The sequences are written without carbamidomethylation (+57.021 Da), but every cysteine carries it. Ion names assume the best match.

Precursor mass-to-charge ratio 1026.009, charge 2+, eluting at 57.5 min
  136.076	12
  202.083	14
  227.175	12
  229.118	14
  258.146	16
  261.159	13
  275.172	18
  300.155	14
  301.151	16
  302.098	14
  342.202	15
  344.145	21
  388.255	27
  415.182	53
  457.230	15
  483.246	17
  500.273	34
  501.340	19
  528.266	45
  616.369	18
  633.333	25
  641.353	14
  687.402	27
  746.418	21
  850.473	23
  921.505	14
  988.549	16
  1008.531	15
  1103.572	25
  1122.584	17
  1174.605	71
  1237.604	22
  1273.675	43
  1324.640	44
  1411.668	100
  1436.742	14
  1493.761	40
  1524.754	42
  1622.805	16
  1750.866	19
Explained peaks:
633.333	y7
746.418	y8
988.549	y10
1103.572	y11
1174.605	y12
1273.675	y13
1436.742	y14
1493.761	y15
1622.805	y16
1750.866	y18
202.083	b2
301.151	b3
136.076	Imm-Y
Best candidate: NSVGAEGYVADEIITSAAGAR (prob. 99%)
Mods: none
Elemental formula: C86H139N25O33
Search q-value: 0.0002
Stretches of unproven order: N1-S2, G4-A5, E12-I13, T15-R21
Apparently also in the isolation window: LADDLLSSDNSAYADIIQK (2+), giving y2 275.172, b3 300.155, y3 388.255, b4 415.182, y4 501.340, b5 528.266, y5 616.369, b6 641.353, y6 687.402, y7 850.473, y8 921.505, y10 1122.584, y11 1237.604, y12 1324.640, y13 1411.668, y14 1524.754

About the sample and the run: Digestion of the proteins employed trypsin. Fragmentation | HCD.